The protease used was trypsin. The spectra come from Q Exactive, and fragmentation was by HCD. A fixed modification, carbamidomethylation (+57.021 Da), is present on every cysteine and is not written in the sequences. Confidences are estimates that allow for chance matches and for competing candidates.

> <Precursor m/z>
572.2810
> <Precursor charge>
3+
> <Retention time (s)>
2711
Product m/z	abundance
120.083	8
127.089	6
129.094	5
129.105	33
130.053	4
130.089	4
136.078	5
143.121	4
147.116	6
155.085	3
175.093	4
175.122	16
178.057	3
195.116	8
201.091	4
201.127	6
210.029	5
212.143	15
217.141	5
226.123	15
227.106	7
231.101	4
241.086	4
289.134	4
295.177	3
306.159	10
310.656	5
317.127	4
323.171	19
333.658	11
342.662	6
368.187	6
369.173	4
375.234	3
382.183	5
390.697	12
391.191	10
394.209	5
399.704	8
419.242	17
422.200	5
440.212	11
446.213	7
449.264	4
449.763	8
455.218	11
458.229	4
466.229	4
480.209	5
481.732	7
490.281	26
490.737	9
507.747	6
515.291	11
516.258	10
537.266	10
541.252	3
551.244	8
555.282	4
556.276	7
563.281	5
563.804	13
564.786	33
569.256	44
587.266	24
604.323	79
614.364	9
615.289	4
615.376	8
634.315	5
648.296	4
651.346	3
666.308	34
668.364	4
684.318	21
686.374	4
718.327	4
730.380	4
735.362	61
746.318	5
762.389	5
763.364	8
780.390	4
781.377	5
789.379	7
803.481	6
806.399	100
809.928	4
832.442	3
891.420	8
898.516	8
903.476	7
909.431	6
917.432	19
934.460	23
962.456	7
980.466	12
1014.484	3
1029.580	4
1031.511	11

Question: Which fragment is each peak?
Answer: 306.16 is y2+ | 419.24 is y3+ | 490.28 is y4+ | 604.32 is y5+ | 735.36 is y6+ | 368.19 is y6++ | 806.40 is y7+ | 934.46 is y8+ | 1031.51 is y9+ | 516.26 is y9++ | 564.79 is y10++ | 458.23 is b4+ | 587.27 is b5+ | 684.32 is b6+ | 342.66 is b6++ | 781.38 is b7+ | 391.19 is b7++ | 909.43 is b8+ | 455.22 is b8++ | 980.47 is b9+ | 490.74 is b9++ | 289.13 is y2-NH3+ | 789.38 is y7-NH3+ | 917.43 is y8-NH3+ | 1014.48 is y9-NH3+ | 507.75 is y9-NH3++ | 556.28 is y10-NH3++ | 369.17 is b3-H2O+ | 440.21 is b4-H2O+ | 569.26 is b5-H2O+ | 666.31 is b6-H2O+ | 333.66 is b6-H2O++ | 763.36 is b7-H2O+ | 382.18 is b7-H2O++ | 891.42 is b8-H2O+ | 446.21 is b8-H2O++ | 962.46 is b9-H2O+ | 481.73 is b9-H2O++ | 317.13 is internal AMN | 323.17 is internal PPQ | 394.21 is internal PPQA

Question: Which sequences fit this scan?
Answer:
1. EEKAEPPQAMNALMR: 99%

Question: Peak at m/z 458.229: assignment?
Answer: The peak at m/z 458.229 is assigned to b4+, which represents the first 4 residues (EEKA), charge 1+.

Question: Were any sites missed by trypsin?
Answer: The sequence shows 1: after K3.

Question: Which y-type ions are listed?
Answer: y2, y3, y4, y5, y6, y7, y8, y9 and y10.

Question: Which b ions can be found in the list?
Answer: b4, b5, b6, b7, b8 and b9.